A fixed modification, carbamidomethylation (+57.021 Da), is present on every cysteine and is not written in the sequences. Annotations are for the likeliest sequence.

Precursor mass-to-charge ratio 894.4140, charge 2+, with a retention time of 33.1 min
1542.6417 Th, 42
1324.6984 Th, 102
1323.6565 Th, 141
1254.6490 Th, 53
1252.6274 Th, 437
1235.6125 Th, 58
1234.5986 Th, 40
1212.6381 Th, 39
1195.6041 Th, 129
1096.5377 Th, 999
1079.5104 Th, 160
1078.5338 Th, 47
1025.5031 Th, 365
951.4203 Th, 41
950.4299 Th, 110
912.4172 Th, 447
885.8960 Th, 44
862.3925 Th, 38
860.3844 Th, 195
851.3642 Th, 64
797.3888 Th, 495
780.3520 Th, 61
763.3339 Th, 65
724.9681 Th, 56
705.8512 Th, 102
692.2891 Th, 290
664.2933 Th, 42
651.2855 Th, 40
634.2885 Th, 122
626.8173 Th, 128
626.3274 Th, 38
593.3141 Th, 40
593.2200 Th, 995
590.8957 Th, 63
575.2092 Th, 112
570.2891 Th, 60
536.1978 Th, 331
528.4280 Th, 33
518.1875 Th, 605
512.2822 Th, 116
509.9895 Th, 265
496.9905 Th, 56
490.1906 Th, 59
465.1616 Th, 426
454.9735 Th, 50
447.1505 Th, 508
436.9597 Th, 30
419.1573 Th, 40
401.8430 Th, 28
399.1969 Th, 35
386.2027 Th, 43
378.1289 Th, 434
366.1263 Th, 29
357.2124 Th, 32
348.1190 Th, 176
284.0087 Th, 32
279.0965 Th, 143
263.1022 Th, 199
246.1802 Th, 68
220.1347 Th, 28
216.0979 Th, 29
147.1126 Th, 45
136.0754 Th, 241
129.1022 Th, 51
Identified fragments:
- 147.1126: y1
- 246.1802: y2
- 512.2822: y4
- 626.3274: y5
- 797.3888: y7
- 912.4172: y8
- 1025.5031: y9
- 1096.5377: y10
- 1195.6041: y11
- 1252.6274: y12
- 626.8173: y12^2
- 1323.6565: y13
- 705.8512: y14^2
- 263.1022: b2
- 378.1289: b3
- 465.1616: b4
- 536.1978: b5
- 593.2200: b6
- 692.2891: b7
- 1542.6417: b15
- 129.1022: y1-H2O
- 357.2124: y3-H2O
- 1078.5338: y10-H2O
- 1079.5104: y10-NH3
- 447.1505: b4-H2O
- 518.1875: b5-H2O
- 575.2092: b6-H2O
- 664.2933: a7
- 885.8960: p-NH3^2
- 216.0979: internal-SAG
- 279.0965: internal-YD
- 348.1190: internal-YDS-H2O
- 366.1263: internal-YDS
- 136.0754: imm. Y
Candidates, best first: {"[Acetyl]-GYDSAGVAIDGNNHEVK": "confident, 99%"}
Theoretical neutral mass: 1786.8122 Da | Explained intensity: 81% | Backbone bonds with an ion: 13 of 16 | Source protein: Glutamine--fructose-6-phosphate aminotransferase [isomerizing] 2 (GFPT2, O94808) | Location: 34-50 | Observed mass: 1786.813 Da

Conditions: Sample: Homo sapiens. The protease here was trypsin. Fragmentation method: HCD.